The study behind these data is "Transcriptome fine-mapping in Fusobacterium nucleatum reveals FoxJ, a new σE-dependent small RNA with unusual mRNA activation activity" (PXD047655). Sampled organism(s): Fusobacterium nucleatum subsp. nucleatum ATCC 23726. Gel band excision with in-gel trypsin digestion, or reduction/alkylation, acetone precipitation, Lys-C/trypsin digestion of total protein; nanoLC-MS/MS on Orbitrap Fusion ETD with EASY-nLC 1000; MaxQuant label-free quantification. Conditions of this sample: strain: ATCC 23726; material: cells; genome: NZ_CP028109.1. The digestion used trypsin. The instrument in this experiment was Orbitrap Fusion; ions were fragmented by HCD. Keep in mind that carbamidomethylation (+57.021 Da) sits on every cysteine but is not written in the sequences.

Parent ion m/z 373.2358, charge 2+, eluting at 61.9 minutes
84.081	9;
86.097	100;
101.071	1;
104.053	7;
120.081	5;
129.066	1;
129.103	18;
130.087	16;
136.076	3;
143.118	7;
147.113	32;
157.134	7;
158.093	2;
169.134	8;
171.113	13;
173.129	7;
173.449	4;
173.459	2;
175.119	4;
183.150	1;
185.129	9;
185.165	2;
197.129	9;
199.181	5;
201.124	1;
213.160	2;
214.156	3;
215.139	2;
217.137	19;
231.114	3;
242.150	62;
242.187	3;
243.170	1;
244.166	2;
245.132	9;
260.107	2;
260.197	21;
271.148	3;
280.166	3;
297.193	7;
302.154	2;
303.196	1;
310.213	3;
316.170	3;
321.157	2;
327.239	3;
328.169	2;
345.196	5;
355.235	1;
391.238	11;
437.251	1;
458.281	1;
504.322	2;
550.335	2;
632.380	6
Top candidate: LGAIMIK, very strong
Elemental formula: C34H64N8O8S
Monoisotopic mass: 744.4568 Da
Error: +0.4 ppm
Explained intensity: 79%
Bond coverage: 6 of 6
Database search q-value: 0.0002
Neutral mass: 744.457 Da
Residues whose order the peaks leave open: none
Fragment matches: 84.081 -> Imm-K-NH3; 86.097 -> Imm-L/I; 101.071 -> internal GA-CO; 104.053 -> Imm-M; 129.066 -> internal GA; 129.103 -> y1-H2O; 130.087 -> y1-NH3; 143.118 -> a2; 147.113 -> y1; 157.134 -> internal AI-CO; 171.113 -> b2; 185.129 -> internal AI; 214.156 -> a3; 217.137 -> internal IM-CO; 242.150 -> b3; 242.187 -> y2-H2O; 243.170 -> y2-NH3; 245.132 -> internal IM; 260.197 -> y2; 316.170 -> internal AIM; 327.239 -> a4; 355.235 -> b4; 391.238 -> y3; 504.322 -> y4; 632.380 -> y6